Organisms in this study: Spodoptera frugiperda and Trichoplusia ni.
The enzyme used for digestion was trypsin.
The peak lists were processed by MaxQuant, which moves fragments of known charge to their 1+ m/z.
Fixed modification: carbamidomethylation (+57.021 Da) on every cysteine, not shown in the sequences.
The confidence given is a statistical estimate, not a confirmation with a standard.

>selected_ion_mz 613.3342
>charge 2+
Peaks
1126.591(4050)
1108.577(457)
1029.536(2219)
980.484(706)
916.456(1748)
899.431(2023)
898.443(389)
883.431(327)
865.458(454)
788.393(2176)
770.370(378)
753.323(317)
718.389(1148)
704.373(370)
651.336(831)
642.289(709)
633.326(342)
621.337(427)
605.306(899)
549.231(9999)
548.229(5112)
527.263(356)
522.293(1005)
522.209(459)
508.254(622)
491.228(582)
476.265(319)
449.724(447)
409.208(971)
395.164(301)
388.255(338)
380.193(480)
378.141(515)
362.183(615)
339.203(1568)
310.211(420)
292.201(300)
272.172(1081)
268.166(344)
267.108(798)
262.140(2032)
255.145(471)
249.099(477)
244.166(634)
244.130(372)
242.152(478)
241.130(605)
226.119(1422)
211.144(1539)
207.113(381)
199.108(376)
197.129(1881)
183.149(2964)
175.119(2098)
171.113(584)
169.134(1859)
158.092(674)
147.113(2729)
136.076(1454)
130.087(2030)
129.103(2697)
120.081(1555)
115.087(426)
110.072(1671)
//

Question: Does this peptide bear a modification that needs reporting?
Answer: None to report.

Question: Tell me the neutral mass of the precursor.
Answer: 1224.654 Da, from (m/z − 1.00728) × 2.

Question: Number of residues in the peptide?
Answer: Peptide length = 10 residues.

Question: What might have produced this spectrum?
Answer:
1. VPLQHELFDK (99%)

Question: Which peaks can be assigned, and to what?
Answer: 147.11 = y1, 262.14 = y2, 409.21 = y3, 522.29 = y4, 651.34 = y5, 788.39 = y6, 916.46 = y7, 1029.54 = y8, 1126.59 = y9, 197.13 = b2, 310.21 = b3, 704.37 = b6, 129.10 = y1-H2O, 130.09 = y1-NH3, 244.13 = y2-H2O, 633.33 = y5-H2O, 898.44 = y7-H2O, 899.43 = y7-NH3, 449.72 = y7-H2O(2+), 1108.58 = y9-H2O, 292.20 = b3-H2O, 169.13 = a2, 183.15 = int(PL-CO), 211.14 = int(PL), 242.15 = int(LQ), 249.10 = int(HE-H2O), 267.11 = int(HE), 339.20 = int(PLQ), 362.18 = int(HEL-H2O), 380.19 = int(HEL), 476.27 = int(PLQH), 508.25 = int(LQHE), 527.26 = int(HELF), 605.31 = int(PLQHE), 718.39 = int(PLQHEL), 110.07 = imm. H, 120.08 = imm. F

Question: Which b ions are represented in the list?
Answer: b2, b3 and b6.

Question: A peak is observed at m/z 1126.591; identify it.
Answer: At m/z 1126.591 the ion is y9, which denotes the last 9 residues (PLQHELFDK), charge 1+.

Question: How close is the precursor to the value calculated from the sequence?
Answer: Against the calculated m/z of 613.3324, the error is +2.9 ppm.

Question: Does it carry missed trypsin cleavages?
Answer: No missed sites.